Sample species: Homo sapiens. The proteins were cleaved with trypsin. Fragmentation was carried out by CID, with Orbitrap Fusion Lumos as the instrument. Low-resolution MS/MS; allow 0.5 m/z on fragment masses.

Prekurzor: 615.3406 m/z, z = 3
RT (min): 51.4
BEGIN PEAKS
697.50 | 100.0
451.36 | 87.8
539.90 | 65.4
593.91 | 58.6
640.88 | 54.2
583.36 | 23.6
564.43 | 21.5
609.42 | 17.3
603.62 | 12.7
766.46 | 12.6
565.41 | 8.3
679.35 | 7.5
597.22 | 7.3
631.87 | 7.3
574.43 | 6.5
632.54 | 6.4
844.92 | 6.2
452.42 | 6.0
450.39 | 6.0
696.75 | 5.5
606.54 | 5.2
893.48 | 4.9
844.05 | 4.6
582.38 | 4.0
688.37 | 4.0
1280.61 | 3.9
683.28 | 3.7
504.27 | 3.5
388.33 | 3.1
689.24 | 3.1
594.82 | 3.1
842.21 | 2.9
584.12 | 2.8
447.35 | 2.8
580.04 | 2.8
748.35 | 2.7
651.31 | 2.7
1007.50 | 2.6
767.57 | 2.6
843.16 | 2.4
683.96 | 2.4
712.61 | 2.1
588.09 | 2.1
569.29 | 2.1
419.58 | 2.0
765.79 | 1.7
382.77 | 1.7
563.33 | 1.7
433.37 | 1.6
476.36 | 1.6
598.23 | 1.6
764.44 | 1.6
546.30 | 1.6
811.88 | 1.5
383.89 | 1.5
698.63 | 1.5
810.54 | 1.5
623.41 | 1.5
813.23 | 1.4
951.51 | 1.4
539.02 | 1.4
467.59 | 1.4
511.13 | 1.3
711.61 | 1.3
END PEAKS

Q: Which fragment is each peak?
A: 451.36 y1 +K[TMTpro] | 564.43 y2 +I | 679.35 y3 +D | 766.46 y4 +S | 951.51 y6 +NA | 651.31 b3 +[TMTpro]-QAM[Oxidation] | 764.44 b4 +L | 893.48 b5 +E | 447.35 b5^2 | 1007.50 b6 +N | 539.90 b7^2 +A | 583.36 b8^2 +S | 1280.61 b9 +D | 640.88 b9^2 | 697.50 b10^2 +I | 574.43 b8-18^2 | 631.87 b9-18^2 | 688.37 b10-18^2 | 609.42 precursor-18^3 | 452.42 y1+i | 565.41 y2+i | 767.57 y4+i

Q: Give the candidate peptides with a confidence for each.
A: [TMTpro]-QAM[Oxidation]LENASDIK[TMTpro]
Estimated probability: 0.99
Alternative assignments: none close

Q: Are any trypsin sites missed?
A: There are none.

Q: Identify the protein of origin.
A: ATP-binding cassette sub-family F member 1 (ABCF1, Q8NE71), residues 295 to 305.